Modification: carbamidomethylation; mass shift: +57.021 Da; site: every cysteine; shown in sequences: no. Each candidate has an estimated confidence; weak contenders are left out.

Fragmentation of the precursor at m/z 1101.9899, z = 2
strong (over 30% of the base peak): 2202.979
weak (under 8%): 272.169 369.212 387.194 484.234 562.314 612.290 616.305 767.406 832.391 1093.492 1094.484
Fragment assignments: y2 +PR (272.169); y3 +D (387.194); b4 (369.212); b5 +D (484.234); b6 +Q (612.290); b8 +GY (832.391); precursor-NH3++ (1093.492)
Possible sequences:
  SPLADQGYDISDYYDIDPR, probability 0.90
PTMs: none; Calculated mass: 2201.9753 Da; Bonds covered: 6 of 18; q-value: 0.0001; Residues the ladder does not order: S1-A4, G7-Y8, D9-I16, P18-R19

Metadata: Digestion: trypsin.